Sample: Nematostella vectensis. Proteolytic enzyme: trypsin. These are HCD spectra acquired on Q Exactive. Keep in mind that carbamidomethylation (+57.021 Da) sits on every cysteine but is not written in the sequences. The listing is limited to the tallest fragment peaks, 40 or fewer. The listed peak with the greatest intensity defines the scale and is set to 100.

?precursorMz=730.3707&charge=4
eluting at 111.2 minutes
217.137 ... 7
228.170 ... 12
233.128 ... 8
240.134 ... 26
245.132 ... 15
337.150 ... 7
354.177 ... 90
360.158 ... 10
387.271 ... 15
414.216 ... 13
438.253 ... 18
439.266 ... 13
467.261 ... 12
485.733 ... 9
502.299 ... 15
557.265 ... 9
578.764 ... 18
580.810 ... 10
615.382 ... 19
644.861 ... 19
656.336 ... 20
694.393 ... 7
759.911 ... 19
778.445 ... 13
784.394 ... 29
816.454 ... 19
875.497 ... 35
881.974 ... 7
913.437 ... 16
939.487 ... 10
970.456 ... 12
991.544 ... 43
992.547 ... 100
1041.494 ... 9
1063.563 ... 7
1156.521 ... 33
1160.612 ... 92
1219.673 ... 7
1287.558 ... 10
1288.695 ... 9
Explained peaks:
mz,ion
387.271,y(3)
502.299,y(4)
615.382,y(5)
778.445,y(6)
875.497,y(7)
438.253,y(7)^2
1063.563,y(9)
1160.612,y(10)
580.810,y(10)^2
644.861,y(11)^2
694.393,y(12)^2
759.911,y(13)^2
816.454,y(14)^2
881.974,y(15)^2
939.487,y(16)^2
557.265,b(5)
656.336,b(6)
784.394,b(7)
913.437,b(8)
970.456,b(9)
485.733,b(9)^2
1041.494,b(10)
1156.521,b(11)
578.764,b(11)^2
1287.558,b(12)
217.137,int ML-28
228.170,int VK
245.132,int ML
360.158,int DML
414.216,int KPGM
Possible sequences: {"AVDRDVQEGADMLMVKPGMPYLDIVR": "99%"}
Mods: none
Theoretical neutral mass: 2917.4500 Da
Cleavages seen: 18 of 25
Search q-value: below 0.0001
Protein's organism: Nematostella vectensis